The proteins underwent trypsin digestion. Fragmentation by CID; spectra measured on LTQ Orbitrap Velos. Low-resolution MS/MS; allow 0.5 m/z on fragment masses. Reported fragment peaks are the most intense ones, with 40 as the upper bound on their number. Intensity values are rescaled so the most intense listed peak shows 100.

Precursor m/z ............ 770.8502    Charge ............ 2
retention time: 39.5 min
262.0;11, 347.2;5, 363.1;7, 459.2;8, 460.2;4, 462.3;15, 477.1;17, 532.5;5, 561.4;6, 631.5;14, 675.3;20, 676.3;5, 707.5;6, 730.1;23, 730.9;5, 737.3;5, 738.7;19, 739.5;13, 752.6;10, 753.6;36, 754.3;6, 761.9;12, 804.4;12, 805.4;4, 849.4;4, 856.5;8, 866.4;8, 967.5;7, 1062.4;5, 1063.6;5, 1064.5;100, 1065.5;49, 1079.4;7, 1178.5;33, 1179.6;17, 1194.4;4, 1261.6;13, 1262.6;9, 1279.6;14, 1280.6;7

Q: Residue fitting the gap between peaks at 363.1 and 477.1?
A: The step is 114.0; asparagine (N) has residue mass 114.0 and matches it.

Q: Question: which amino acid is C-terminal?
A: Lysine (K)

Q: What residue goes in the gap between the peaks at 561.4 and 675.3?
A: Delta = 113.9; match: asparagine (N) (residue mass 114.0).

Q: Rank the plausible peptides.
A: {"M[Oxidation]NTNPYENVDLSK": "99%"}

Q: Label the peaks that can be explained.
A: y3 +LSK = 347.2, y4 +D = 462.3, y5 +V = 561.4, y6 +N = 675.3, y7 +E = 804.4, y8 +Y = 967.5, y9 +P = 1064.5, y10 +N = 1178.5, y11 +T = 1279.6, b2 +M[Oxidation]N = 262.0, b3 +T = 363.1, b4 +N = 477.1, b6 +PY = 737.3, b7 +E = 866.4, b9 +NV = 1079.4, b10 +D = 1194.4, y11-H2O = 1261.6, y11-H2O^2 = 631.5, b4-H2O = 459.2, b7-NH3 = 849.4, b9-NH3 = 1062.4, p-H2O^2 = 761.9, y6 iso1 = 676.3, y7 iso1 = 805.4, y9 iso1 = 1065.5, y10 iso1 = 1179.6, y11 iso1 = 1280.6

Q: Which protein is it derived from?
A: Small integral membrane protein 24 (SMIM24, A0A8D2CE97), residues 122 to 134.

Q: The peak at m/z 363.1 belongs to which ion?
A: What appears at m/z 363.1 is b3, namely the first 3 residues (MNT), charge 1+.

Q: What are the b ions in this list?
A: b2, b3, b4, b6, b7, b9 and b10.